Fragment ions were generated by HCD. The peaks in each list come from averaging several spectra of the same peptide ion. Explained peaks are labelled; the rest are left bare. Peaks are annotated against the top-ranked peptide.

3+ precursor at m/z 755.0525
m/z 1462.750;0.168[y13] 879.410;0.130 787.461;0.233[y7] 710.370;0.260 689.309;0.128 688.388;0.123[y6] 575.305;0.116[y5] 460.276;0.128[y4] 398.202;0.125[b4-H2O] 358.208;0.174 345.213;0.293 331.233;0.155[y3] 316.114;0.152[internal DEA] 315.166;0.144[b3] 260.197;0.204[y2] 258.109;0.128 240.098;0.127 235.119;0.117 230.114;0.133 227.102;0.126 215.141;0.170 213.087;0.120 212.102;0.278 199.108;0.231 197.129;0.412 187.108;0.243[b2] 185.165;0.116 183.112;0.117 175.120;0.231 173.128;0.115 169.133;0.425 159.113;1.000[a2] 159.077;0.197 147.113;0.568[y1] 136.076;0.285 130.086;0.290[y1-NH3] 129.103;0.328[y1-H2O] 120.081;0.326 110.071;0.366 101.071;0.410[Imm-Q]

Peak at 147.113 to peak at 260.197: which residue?
The peaks are 113.084 apart, matching leucine or isoleucine (L/I) with residue mass 113.084.

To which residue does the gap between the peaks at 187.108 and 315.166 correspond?
The gap comes to 128.058. The residue that fits is glutamine (Q), residue mass 128.059.

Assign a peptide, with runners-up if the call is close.
SVQTVTGQPDVDQVVLDEAIK plus a sodium ion in place of a proton (+21.982 Da), site not determined (99%)

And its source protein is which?
Probable L,D-transpeptidase YbiS (ybiS, P0AAX8), residues 276 to 296.

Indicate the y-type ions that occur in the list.
y1, y2, y3, y4, y5, y6, y7 and y13.